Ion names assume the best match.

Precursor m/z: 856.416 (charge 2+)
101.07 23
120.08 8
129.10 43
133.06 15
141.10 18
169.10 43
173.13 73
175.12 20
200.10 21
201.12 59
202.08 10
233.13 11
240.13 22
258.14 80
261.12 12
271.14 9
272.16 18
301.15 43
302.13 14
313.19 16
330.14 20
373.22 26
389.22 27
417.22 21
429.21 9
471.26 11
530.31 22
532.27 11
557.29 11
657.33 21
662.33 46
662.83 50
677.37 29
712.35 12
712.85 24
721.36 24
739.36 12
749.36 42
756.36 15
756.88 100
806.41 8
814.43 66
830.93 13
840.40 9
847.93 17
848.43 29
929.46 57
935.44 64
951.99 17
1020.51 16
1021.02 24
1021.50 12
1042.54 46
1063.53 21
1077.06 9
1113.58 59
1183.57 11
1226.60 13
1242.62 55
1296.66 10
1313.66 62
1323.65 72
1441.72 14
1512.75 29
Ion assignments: 175.12 = y1 +R | 373.22 = y3 +TP | 749.36 = y7 | 935.44 = y8 +W | 1063.53 = y9 +K | 532.27 = y9^2 | 1226.60 = y10 +Y | 1323.65 = y11 +P | 662.33 = y11^2 | 756.36 = y13^2 +GM | 201.12 = b2 +SI | 258.14 = b3 +G | 240.13 = b3-H2O | 173.13 = a2 | 120.08 = immonium F | 662.83 = y11^2 13C
Candidates, best first:
  SIGMPYKWGGFDTPR | 99%
PTMs: none | Molecular formula: C79H114N20O21S | Share of listed intensity explained: 34% | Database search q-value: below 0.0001 | Protein match: NlpC/P60 domain-containing protein (Amuc_2135, B2UPR6) | Location: 88-102

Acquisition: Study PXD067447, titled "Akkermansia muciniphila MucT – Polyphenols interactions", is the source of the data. This sample is of Akkermansia muciniphila ATCC BAA-835 origin. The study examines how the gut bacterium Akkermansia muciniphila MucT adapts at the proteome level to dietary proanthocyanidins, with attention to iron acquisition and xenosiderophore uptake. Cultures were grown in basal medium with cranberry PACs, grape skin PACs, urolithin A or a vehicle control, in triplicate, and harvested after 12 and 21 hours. Sample conditions: strain: MucT (ATCC BAA-835); material: cells; medium: basal medium; treatment: vehicle control; time: 12 h. The peptides result from digestion with trypsin. Acquisition: HCD on Orbitrap Exploris 480.